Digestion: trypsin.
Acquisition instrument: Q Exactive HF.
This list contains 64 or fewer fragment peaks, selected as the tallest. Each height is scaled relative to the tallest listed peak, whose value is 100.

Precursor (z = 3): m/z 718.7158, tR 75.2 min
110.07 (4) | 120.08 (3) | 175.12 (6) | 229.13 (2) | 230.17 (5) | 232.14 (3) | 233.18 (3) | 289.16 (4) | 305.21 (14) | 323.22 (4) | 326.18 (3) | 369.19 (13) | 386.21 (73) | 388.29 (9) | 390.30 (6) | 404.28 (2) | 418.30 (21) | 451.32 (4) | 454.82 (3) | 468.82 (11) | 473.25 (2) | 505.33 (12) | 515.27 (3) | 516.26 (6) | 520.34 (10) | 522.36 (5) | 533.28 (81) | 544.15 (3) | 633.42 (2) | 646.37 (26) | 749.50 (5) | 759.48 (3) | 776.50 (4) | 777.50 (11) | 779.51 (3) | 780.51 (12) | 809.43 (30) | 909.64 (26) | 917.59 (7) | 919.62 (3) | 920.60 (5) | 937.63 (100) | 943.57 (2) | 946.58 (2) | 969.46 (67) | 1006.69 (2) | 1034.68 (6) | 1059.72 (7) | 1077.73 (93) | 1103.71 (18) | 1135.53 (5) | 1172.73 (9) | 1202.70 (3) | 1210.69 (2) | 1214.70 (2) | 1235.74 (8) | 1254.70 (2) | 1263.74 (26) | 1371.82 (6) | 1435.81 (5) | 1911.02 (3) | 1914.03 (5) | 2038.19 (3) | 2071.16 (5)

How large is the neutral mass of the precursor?
2153.126 Da, where the mass equals 3 times (m/z − 1.00728).

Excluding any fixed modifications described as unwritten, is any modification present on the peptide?
Yes. The peptide carries the following: a TMTpro tag on the N-terminus, a TMTpro tag on K3, trioxidation on C5 and carbamidomethylation on C6.

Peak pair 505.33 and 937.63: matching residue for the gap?
The interval measures 432.30 and matches lysine (K) with a TMTpro tag, residue mass 432.30.

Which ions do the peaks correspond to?
175.12  y1 +R
232.14  y2 +G
289.16  y3 +G
386.21  y4 +P
533.28  y5 +F
646.37  y6 +I
809.43  y7 +Y
969.46  y8 +C[Carbamidomethyl]
418.30  b1 +[TMTpro]-L
505.33  b2 +S
937.63  b3 +K[TMTpro]
1034.68  b4 +P
369.19  y4-NH3
516.26  y5-NH3
919.62  b3-H2O
920.60  b3-NH3
390.30  a1
909.64  a3
1006.69  a4
520.34  internal-SK[TMTpro]
120.08  immonium F
305.21  intact tag

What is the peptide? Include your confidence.
[TMTpro]-LSK[TMTpro]PC[Trioxidation]C[Carbamidomethyl]YIFPGGR, 0.90

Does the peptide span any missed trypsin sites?
Missed sites: 0.

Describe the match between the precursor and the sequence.
The calculated value is m/z 718.7159, and the resulting error is -0.1 ppm.